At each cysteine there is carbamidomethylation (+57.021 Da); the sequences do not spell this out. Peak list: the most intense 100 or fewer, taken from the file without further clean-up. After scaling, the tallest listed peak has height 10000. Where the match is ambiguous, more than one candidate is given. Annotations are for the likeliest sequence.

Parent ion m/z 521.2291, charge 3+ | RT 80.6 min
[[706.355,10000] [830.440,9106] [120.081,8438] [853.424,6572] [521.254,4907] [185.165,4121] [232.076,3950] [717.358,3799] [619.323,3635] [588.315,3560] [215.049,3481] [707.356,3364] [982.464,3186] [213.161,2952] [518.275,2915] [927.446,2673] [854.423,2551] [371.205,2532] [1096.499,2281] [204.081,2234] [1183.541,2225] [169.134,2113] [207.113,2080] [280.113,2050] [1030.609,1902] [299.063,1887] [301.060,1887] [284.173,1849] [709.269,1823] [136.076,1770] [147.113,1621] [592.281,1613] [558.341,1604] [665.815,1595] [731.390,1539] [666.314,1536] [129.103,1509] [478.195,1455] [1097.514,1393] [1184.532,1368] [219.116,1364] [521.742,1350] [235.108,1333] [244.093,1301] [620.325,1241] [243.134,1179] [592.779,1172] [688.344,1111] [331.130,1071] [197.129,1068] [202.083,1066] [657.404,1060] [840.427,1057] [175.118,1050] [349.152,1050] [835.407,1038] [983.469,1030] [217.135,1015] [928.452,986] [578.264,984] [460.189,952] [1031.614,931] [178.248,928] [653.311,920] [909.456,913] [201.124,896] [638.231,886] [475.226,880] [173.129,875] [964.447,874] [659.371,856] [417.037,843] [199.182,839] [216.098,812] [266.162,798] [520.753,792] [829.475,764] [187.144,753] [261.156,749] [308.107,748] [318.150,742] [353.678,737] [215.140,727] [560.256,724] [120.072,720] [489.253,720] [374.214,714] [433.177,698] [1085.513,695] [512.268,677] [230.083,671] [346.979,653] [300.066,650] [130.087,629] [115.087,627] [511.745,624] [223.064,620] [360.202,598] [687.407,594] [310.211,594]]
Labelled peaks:
* 120.081 = imm F
* 129.103 = y1-H2O
* 130.087 = y1-NH3
* 147.113 = y1
* 204.081 = a2
* 232.076 = b2
* 266.162 = y2-H2O
* 284.173 = y2
* 349.152 = FSN internal
* 353.678 = y6++
* 371.205 = y3
* 478.195 = FSNE internal
* 518.275 = y4
* 592.281 = y10++
* 592.779 = y10++ M+1
* 619.323 = y5
* 620.325 = y5 M+1
* 665.815 = y11++
* 666.314 = y11++ M+1
* 688.344 = y6-H2O
* 706.355 = y6
* 707.356 = y6 M+1
* 709.269 = b6
* 835.407 = y7-H2O
* 853.424 = y7
* 854.423 = y7 M+1
* 964.447 = y8-H2O
* 982.464 = y8
* 983.469 = y8 M+1
* 1096.499 = y9
* 1183.541 = y10
Top hit: ACFSNEFSTFSHK
Certainty: 0.99
Explained intensity: 44%; Bond coverage: 11 of 12; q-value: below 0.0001; From protein: GOLD domain-containing protein (tmed-3, O44738); Species: Caenorhabditis elegans; Precursor neutral mass: 1560.665 Da
Likely also present: VILEIDNAR (2+, m/z 521.80): y1 175.118, b2 213.161, y3 360.202, y4 475.226, y5 588.315, y6 717.358, y7 830.440

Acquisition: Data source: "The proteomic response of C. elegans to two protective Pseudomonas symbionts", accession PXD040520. The origin of the sample is Caenorhabditis elegans. Sample conditions: material: whole body; genotype: wild type; treatment: Escherichia coli OP50 (control); time: 12 h post L4 (young adult); medium: peptone-free medium plates. Digestion was done with trypsin. The instrument in this experiment was Orbitrap Fusion Lumos; ions were fragmented by HCD.